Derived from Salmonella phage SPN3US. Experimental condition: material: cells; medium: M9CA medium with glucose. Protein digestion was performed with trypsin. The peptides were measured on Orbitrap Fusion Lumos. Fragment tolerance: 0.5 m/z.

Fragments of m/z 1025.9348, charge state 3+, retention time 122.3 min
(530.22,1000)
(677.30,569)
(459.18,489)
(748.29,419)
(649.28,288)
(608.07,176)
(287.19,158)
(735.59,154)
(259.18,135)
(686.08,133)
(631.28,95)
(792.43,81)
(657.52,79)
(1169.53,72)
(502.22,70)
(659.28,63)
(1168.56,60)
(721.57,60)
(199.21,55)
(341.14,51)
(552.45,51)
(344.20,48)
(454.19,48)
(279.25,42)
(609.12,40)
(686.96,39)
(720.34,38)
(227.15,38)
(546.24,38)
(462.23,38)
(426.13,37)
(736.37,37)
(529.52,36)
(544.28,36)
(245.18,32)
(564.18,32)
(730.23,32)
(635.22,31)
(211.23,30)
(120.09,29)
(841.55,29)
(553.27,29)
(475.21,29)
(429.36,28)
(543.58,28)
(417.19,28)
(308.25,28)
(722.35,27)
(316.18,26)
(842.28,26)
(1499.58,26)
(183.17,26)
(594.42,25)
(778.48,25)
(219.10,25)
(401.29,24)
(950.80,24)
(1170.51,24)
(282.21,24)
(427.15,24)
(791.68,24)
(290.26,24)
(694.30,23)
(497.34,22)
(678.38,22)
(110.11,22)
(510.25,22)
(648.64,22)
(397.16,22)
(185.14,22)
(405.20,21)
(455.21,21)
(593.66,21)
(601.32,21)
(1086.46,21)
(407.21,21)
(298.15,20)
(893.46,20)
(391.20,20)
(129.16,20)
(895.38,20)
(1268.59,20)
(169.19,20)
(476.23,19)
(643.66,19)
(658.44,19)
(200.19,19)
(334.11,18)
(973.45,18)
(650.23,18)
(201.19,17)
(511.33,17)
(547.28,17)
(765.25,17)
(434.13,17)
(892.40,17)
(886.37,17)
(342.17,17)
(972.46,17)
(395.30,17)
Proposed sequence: IIPPLVASIVDGHQVGVIVPVAELLAAQEK
Chance of being right: 90%
Modifications: none; Calculated mass: 3074.7744 Da; Matched intensity: 9%; Cleavages seen: 5 of 29; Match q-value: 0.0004; Measured neutral mass: 3074.783 Da; Order taken from the database: P3-V19, P20-L24, A27-K30
Fragment assignments: H immonium = 110.11; a2+ = 199.21; b2+ = 227.15; y2-NH3+ = 259.18; y4+ = 475.21; y5+ = 546.24; y5+ isotope = 547.28; y6+ = 659.28; y20-H2O+++ or y20-NH3+++ = 686.08; y11+ = 1168.56